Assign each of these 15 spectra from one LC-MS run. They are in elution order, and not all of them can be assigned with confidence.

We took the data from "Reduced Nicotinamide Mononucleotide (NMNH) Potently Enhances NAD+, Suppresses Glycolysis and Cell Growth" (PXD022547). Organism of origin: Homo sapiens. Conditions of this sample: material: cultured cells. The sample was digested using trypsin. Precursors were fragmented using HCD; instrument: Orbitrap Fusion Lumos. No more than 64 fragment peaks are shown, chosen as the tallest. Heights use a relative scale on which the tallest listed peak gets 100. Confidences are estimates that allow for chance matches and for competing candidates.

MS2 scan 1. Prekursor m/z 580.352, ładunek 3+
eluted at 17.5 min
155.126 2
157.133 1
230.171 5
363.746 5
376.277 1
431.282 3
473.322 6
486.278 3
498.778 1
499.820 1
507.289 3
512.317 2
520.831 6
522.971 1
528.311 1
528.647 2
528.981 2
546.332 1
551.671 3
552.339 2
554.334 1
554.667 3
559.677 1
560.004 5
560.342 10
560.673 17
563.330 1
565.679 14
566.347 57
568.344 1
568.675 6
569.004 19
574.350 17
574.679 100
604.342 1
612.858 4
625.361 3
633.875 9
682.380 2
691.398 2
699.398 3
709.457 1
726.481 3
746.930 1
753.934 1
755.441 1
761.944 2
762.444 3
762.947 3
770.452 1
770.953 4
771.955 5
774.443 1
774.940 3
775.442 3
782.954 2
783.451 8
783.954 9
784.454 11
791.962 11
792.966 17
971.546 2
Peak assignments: 230.171 (cleaved tag) | 363.746 (y4²⁺) | 376.277 (y1) | 473.322 (y2) | 498.778 (b7-NH3²⁺) | 507.289 (b7²⁺) | 512.317 (y7-NH3²⁺) | 520.831 (y7²⁺) | 552.339 (b3-H2O) | 574.350 (prec-H2O³⁺) | 574.679 (prec-NH3³⁺) | 625.361 (b9-NH3²⁺) | 633.875 (b9²⁺) | 699.398 (b4) | 709.457 (y4-NH3) | 726.481 (y4)
Ranking:
#1 (+229.16)-SRPETGRPRPK(+229.16) | 90%
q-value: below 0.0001
Observed mass: 1738.034 Da

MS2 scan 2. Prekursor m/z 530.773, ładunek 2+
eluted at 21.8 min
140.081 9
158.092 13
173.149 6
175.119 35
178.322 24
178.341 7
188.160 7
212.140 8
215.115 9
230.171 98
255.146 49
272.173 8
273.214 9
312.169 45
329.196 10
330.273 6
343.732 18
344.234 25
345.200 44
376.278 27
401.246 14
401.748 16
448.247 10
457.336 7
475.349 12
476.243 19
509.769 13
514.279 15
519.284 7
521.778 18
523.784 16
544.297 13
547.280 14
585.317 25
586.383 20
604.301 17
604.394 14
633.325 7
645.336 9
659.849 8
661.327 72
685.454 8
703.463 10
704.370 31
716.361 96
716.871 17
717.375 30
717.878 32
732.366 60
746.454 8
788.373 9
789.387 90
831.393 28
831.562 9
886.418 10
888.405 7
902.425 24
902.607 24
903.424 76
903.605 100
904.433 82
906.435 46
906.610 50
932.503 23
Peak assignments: 158.092 (y1-NH3) | 175.119 (y1) | 230.171 (cleaved tag) | 255.146 (y2-NH3) | 272.173 (y2) | 312.169 (y3-NH3) | 329.196 (y3) | 345.200 (b1) | 448.247 (a2) | 476.243 (b2) | 514.279 (y6) | 519.284 (a3) | 521.778 (prec-H2O²⁺) | 547.280 (b3) | 585.317 (y7) | 604.301 (b4) | 633.325 (a5) | 661.327 (b5) | 704.370 (a6) | 716.361 (y8) | 732.366 (b6) | 789.387 (b7)
Ranking:
#1 (+229.16)-DMAGGAGPR | 99%
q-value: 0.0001
Taxon: Homo sapiens
Observed mass: 1059.531 Da

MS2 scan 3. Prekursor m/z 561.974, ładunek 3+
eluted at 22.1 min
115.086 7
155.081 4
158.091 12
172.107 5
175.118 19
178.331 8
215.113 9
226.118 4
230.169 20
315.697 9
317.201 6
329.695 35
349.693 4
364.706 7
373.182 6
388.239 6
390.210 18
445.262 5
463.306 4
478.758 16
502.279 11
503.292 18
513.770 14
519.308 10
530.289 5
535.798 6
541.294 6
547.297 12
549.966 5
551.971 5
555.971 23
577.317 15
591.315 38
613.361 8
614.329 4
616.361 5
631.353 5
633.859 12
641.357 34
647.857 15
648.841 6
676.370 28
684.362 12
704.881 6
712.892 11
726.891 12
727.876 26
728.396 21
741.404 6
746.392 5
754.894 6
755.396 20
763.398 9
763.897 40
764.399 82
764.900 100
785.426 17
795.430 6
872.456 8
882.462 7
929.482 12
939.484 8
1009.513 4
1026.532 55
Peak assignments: 155.081 (int. PG) | 158.091 (y1-NH3) | 175.118 (y1) | 215.113 (y2-NH3) | 226.118 (int. PQ) | 230.169 (cleaved tag) | 317.201 (b1) | 329.695 (b5²⁺) | 364.706 (y7²⁺) | 373.182 (y4-NH3) | 388.239 (b2) | 390.210 (y4) | 445.262 (b3) | 478.758 (b9²⁺) | 502.279 (b4) | 503.292 (y5) | 513.770 (y11²⁺) | 555.971 (prec-H2O³⁺) | 591.315 (b11²⁺) | 614.329 (y6-NH3) | 631.353 (y6) | 641.357 (b5-NH3) | 647.857 (b12²⁺) | 648.841 (y14²⁺) | 676.370 (b13²⁺) | 684.362 (y15²⁺) | 726.891 (b14²⁺) | 728.396 (y7) | 746.392 (b15-H2O²⁺) | 755.396 (b15²⁺) | 785.426 (y8) | 795.430 (b7-NH3) | 872.456 (y9) | 882.462 (b8-NH3) | 929.482 (y10) | 939.484 (b9-NH3) | 1009.513 (y11-NH3) | 1026.532 (y11)
Ranking:
#1 (+229.16)-SAGGRPGSGPQLGTGR | 99%
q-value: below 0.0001
Taxon: Homo sapiens
Observed mass: 1682.900 Da

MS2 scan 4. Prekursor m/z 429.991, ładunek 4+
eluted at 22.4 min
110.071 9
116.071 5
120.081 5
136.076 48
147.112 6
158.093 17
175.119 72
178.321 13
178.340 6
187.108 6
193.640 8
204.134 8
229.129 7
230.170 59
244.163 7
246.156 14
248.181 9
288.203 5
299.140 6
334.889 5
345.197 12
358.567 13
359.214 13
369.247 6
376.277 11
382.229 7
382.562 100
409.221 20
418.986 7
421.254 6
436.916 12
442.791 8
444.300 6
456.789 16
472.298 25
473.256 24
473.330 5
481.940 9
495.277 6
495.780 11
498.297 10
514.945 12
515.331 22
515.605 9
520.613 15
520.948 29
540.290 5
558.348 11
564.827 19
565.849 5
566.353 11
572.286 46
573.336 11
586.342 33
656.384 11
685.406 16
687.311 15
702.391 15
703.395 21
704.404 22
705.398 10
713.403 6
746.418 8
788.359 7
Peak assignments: 136.076 (immonium Y) | 158.093 (y1-NH3) | 175.119 (y1) | 193.640 (b1²⁺) | 229.129 (y2-NH3) | 230.170 (cleaved tag) | 246.156 (y2) | 382.562 (b6³⁺) | 409.221 (y3) | 436.916 (b7³⁺) | 456.789 (b4-NH3²⁺) | 514.945 (b9³⁺) | 564.827 (b6-NH3²⁺) | 572.286 (y4) | 573.336 (b6²⁺) | 687.311 (y5) | 788.359 (y6)
Ranking:
#1 (+229.16)-REGK(+229.16)TDYYAR | 99%
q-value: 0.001
Taxon: Homo sapiens
Observed mass: 1715.935 Da

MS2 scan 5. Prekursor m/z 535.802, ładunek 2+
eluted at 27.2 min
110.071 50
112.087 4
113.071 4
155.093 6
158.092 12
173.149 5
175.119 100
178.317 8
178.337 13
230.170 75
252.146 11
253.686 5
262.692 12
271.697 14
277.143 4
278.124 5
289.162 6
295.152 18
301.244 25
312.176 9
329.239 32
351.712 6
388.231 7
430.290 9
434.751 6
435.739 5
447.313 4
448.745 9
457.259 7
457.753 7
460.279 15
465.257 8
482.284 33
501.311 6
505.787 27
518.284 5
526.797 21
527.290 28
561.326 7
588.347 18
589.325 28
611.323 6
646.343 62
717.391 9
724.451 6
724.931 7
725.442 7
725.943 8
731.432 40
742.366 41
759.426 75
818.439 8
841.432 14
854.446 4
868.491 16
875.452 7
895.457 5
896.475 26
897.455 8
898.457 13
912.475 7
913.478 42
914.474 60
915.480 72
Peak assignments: 110.071 (immonium H) | 112.087 (immonium R-NH3) | 158.092 (y1-NH3) | 175.119 (y1) | 230.170 (cleaved tag) | 295.152 (y2-NH3) | 301.244 (a1) | 312.176 (y2) | 329.239 (b1) | 448.745 (b6²⁺) | 460.279 (b2) | 465.257 (y4-NH3) | 482.284 (y4) | 526.797 (prec-H2O²⁺) | 527.290 (prec-NH3²⁺) | 561.326 (a3) | 589.325 (b3) | 611.323 (y5) | 646.343 (b4) | 731.432 (a5) | 742.366 (y6) | 759.426 (b5) | 868.491 (a6) | 896.475 (b6)
Ranking:
#1 (+229.16)-VMEGLHR | 99%
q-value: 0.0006
Taxon: Homo sapiens
Observed mass: 1069.589 Da

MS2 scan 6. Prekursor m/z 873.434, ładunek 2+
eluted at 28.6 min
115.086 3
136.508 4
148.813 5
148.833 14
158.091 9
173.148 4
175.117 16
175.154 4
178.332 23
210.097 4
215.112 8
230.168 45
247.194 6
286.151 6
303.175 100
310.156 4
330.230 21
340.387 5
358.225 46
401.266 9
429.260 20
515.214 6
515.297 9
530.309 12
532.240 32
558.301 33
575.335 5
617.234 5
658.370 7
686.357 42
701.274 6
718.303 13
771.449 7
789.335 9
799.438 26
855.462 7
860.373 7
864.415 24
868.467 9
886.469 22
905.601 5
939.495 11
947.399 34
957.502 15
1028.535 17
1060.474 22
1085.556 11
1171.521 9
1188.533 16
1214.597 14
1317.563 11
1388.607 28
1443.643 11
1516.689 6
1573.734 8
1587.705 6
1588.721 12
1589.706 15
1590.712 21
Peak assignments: 158.091 (y1-NH3) | 175.117 (y1) | 215.112 (y2-NH3) | 230.168 (cleaved tag) | 286.151 (y3-NH3) | 303.175 (y3) | 330.230 (a1) | 358.225 (b1) | 401.266 (a2) | 429.260 (b2) | 515.214 (y6-NH3) | 530.309 (a3) | 532.240 (y6) | 558.301 (b3) | 686.357 (b4) | 701.274 (y8-NH3) | 718.303 (y8) | 771.449 (a5) | 789.335 (y9) | 799.438 (b5) | 860.373 (y10) | 864.415 (prec-H2O²⁺) | 868.467 (b6-H2O) | 886.469 (b6) | 939.495 (b7-H2O) | 947.399 (y11) | 957.502 (b7) | 1028.535 (b8) | 1060.474 (y12) | 1085.556 (b9) | 1171.521 (y13-NH3) | 1188.533 (y13) | 1214.597 (b10) | 1388.607 (y15)
Ranking:
#1 (+229.16)-QAEQLSAAGEGGDAGR | 99%
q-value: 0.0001
Taxon: Homo sapiens
Observed mass: 1744.853 Da

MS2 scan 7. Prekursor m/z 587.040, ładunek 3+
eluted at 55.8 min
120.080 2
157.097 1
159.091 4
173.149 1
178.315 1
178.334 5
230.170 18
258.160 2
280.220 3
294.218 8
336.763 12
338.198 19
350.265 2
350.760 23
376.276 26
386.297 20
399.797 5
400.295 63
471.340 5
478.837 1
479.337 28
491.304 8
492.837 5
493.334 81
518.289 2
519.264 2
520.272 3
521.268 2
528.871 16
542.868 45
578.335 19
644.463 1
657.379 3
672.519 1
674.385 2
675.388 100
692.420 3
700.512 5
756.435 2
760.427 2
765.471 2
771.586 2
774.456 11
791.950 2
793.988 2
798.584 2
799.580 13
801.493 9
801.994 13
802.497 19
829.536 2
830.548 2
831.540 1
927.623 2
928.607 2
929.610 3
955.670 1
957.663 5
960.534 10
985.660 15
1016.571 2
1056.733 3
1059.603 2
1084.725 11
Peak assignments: 159.091 (immonium W) | 230.170 (cleaved tag) | 294.218 (b1²⁺) | 338.198 (y4²⁺) | 350.760 (b2²⁺) | 376.276 (y1) | 400.295 (b3²⁺) | 491.304 (y2) | 493.334 (b4²⁺) | 542.868 (b5²⁺) | 578.335 (y3) | 657.379 (y4-H2O) | 672.519 (a2) | 675.388 (y4) | 692.420 (b8²⁺) | 700.512 (b2) | 771.586 (a3) | 774.456 (y5) | 799.580 (b3) | 957.663 (a4) | 960.534 (y6) | 985.660 (b4) | 1056.733 (a5) | 1059.603 (y7) | 1084.725 (b5)
Ranking:
#1 (+229.16)-K(+229.16)LVWVPSDK(+229.16) | 99%
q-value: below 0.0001
Taxon: Homo sapiens
Observed mass: 1758.098 Da

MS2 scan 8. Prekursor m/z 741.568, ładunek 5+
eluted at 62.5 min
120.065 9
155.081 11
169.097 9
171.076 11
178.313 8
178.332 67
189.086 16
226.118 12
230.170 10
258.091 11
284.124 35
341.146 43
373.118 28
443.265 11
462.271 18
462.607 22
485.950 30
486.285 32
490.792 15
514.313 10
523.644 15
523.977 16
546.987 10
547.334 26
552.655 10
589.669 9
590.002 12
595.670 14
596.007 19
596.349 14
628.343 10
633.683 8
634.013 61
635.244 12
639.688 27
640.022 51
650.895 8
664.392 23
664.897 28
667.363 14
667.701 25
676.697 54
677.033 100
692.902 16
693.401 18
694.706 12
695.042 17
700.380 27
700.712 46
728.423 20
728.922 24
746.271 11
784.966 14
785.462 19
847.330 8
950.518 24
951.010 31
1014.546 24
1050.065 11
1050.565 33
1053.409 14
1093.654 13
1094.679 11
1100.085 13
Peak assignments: 120.065 (y1) | 189.086 (y2-H2O) | 226.118 (int. GPA) | 230.170 (cleaved tag) | 284.124 (int. PAD) | 341.146 (int. GPAD) | 373.118 (int. PC(+57.02)D) | 443.265 (b7³⁺) | 462.271 (b8³⁺) | 462.607 (b8³⁺ isotope) | 485.950 (b9³⁺) | 486.285 (b9³⁺ isotope) | 490.792 (b4²⁺) | 523.644 (b10³⁺) | 523.977 (b10³⁺ isotope) | 547.334 (b5²⁺) | 552.655 (b11³⁺) | 595.670 (b12³⁺) | 596.007 (b12³⁺ isotope) | 634.013 (b13³⁺) | 664.392 (b7²⁺) | 664.897 (b7²⁺ isotope) | 676.697 (b14³⁺) | 677.033 (b14³⁺ isotope) | 692.902 (b8²⁺) | 693.401 (b8²⁺ isotope) | 700.380 (b15³⁺) | 700.712 (b15³⁺ isotope) | 728.423 (b9²⁺) | 728.922 (b9²⁺ isotope) | 784.966 (b10²⁺) | 785.462 (b10²⁺ isotope) | 950.518 (b13²⁺) | 1014.546 (b14²⁺) | 1050.065 (b15²⁺) | 1053.409 (y10) | 1093.654 (b5)
Ranking:
#1 (+229.16)-K(+229.16)YTELPHGAISEDQAVGPADIPC(+57.02)DSTGQTST | 90%
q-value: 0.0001
Taxon: Homo sapiens
Observed mass: 3702.804 Da

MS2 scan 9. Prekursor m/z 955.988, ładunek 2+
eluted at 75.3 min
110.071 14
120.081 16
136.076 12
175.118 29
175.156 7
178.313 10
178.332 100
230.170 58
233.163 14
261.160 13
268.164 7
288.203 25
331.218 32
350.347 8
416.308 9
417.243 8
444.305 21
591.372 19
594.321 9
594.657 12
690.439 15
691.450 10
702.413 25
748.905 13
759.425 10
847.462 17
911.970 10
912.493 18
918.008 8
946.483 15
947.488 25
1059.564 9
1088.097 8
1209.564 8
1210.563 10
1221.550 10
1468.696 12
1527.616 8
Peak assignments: 120.081 (immonium F) | 175.118 (y1) | 230.170 (cleaved tag) | 288.203 (y2) | 331.218 (b1) | 416.308 (a2) | 417.243 (y3) | 444.305 (b2) | 591.372 (b3) | 690.439 (b4) | 702.413 (y6) | 946.483 (y8) | 947.488 (prec-NH3²⁺) | 1209.564 (b8) | 1210.563 (b8 isotope) | 1221.550 (y10)
Ranking:
#1 (+229.16)-TIFVC(+57.02)DEDATLELR | 99%
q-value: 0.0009
Taxon: Homo sapiens
Observed mass: 1909.961 Da

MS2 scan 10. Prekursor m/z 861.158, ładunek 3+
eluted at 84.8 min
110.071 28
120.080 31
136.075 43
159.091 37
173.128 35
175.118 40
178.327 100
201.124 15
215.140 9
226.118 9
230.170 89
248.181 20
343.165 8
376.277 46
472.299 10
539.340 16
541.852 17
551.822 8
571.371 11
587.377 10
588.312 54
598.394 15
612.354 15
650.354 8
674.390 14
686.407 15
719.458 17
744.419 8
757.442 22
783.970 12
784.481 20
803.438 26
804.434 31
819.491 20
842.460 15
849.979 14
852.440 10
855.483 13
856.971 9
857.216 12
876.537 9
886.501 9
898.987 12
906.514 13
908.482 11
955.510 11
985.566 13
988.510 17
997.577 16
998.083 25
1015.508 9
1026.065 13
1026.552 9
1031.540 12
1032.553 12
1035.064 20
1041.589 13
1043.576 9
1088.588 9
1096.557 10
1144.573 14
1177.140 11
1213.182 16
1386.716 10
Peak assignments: 175.118 (y1) | 230.170 (cleaved tag) | 343.165 (y6-H2O²⁺) | 541.852 (b6²⁺) | 588.312 (y5) | 598.394 (b7²⁺) | 612.354 (b4) | 719.458 (b9²⁺) | 783.970 (b10²⁺) | 819.491 (b11²⁺) | 855.483 (prec-NH3³⁺) | 985.566 (y15²⁺) | 997.577 (b14²⁺) | 998.083 (b14²⁺ isotope) | 1015.508 (y9) | 1144.573 (y10)
Ranking:
#1 (+229.16)-PAVDK(+229.16)LLLEEALQDSPQTR | 90%
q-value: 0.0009
Taxon: Homo sapiens
Observed mass: 2580.452 Da

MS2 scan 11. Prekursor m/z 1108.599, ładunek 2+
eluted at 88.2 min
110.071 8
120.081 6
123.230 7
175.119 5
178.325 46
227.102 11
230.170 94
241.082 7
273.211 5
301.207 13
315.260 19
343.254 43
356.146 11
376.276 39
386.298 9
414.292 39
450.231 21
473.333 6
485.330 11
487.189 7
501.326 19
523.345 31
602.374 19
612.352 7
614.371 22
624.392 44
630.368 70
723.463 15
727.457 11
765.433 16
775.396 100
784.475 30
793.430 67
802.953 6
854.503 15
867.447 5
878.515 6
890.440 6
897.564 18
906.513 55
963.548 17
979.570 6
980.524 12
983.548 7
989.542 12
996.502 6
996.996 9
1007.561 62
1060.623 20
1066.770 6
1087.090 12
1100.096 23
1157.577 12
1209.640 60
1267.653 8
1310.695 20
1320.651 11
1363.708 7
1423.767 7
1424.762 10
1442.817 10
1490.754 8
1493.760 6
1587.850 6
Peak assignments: 120.081 (immonium F) | 227.102 (int. PE) | 230.170 (cleaved tag) | 315.260 (a1) | 343.254 (b1) | 356.146 (int. PEE) | 376.276 (y1) | 386.298 (a2) | 414.292 (b2) | 473.333 (a3) | 487.189 (int. PEEM) | 501.326 (b3) | 523.345 (y2) | 602.374 (a4) | 612.352 (b4-H2O) | 624.392 (y3) | 630.368 (b4) | 723.463 (y4) | 765.433 (a5) | 793.430 (b5) | 854.503 (y5) | 878.515 (a6) | 906.513 (b6) | 979.570 (a7) | 983.548 (y6) | 1007.561 (b7) | 1100.096 (prec-NH3²⁺) | 1209.640 (y8) | 1310.695 (y9) | 1423.767 (y10) | 1424.762 (y10 isotope)
Ranking:
#1 (+229.16)-LASEYLTPEEMVTFK(+229.16) | 99%
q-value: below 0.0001
Taxon: Homo sapiens
Observed mass: 2215.183 Da

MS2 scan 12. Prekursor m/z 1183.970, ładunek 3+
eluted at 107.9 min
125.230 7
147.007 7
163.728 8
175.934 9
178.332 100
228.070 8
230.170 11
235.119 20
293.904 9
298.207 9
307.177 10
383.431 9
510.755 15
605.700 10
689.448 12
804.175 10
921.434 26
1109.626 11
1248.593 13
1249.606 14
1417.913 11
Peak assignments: 230.170 (cleaved tag) | 689.448 (y4) | 921.434 (b6) | 1109.626 (y8) | 1248.593 (b9) | 1249.606 (b9 isotope)
Ranking:
#1 (+229.16)-MASC(+57.02)LEVLDLFLNQPHMVLSSFVLAEK(+229.16) | 60%
#2 anything else | 40%
Observed mass: 3548.888 Da

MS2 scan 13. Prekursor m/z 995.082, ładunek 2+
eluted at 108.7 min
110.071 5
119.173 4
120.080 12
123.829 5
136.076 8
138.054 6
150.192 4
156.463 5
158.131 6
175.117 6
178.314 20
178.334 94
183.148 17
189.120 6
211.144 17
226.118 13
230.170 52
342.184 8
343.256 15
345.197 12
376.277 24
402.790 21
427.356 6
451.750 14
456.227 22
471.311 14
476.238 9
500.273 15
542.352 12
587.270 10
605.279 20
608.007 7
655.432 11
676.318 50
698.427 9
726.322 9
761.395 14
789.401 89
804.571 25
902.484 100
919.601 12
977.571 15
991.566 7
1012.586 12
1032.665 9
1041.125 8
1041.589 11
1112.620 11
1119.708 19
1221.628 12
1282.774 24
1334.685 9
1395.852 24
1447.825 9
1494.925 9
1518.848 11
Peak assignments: 120.080 (immonium F) | 175.117 (y1) | 230.170 (cleaved tag) | 343.256 (b1) | 471.311 (b2) | 542.352 (b3) | 655.432 (b4) | 977.571 (y8) | 1012.586 (b7) | 1221.628 (y10) | 1447.825 (y12) | 1518.848 (y13)
Ranking:
#1 (+229.16)-LQAILEDIQVTLFTR | 90%
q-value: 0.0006
Taxon: Homo sapiens
Observed mass: 1988.149 Da
Another precursor seems to contribute: (+229.16)-DMEALLPLMNMVIYSIDK(+229.16)AK(+229.16) (3+), giving 376.277 (y1) | 476.238 (b2) | 605.279 (b3) | 676.318 (b4) | 789.401 (b5) | 804.571 (y3) | 902.484 (b6) | 919.601 (y4) | 1112.620 (b8) | 1119.708 (y6) | 1282.774 (y7) | 1395.852 (y8) | 1494.925 (y9)

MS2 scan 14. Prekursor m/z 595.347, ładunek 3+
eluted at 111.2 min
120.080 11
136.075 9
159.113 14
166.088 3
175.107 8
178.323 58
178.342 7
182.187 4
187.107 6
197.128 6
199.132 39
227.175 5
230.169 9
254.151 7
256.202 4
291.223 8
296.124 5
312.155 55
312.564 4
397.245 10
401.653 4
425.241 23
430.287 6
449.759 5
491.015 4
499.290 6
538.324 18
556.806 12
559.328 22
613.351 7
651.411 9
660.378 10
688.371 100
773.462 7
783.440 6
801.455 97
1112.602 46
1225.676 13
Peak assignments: 159.113 (int. SV-CO) | 175.107 (y2) | 187.107 (int. SV) | 197.128 (int. PV) | 227.175 (int. II) | 230.169 (cleaved tag) | 312.155 (int. PVD) | 425.241 (int. LPVD) | 430.287 (b2) | 538.324 (int. PVDII) | 559.328 (b3) | 651.411 (int. PVDIIL) | 660.378 (a4) | 688.371 (b4) | 773.462 (a5) | 783.440 (b5-H2O) | 801.455 (b5) | 1112.602 (b8) | 1225.676 (b9)
Ranking:
#1 (+229.16)-SLEELPVDIILASVG | 99%
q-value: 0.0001
Taxon: Homo sapiens
Observed mass: 1783.019 Da

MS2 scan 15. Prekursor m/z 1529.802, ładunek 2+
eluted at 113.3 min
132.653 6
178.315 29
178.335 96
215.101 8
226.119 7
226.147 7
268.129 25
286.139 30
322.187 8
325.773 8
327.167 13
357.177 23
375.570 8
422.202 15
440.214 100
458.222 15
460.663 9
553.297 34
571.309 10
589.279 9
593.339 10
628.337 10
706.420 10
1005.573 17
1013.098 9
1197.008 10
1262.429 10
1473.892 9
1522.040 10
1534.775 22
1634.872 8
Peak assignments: 215.101 (b2) | 268.129 (b3-H2O) | 286.139 (b3) | 322.187 (y2) | 357.177 (b4) | 440.214 (b5-H2O) | 458.222 (b5) | 553.297 (b6-H2O) | 571.309 (b6) | 593.339 (y5) | 706.420 (y6) | 1005.573 (y9) | 1534.775 (y14)
Ranking:
#1 (+42.01)-ATAATIPSVATATAAALGEVEDEGLLASLFR | 90%
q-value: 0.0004
Taxon: Homo sapiens
Observed mass: 3057.589 Da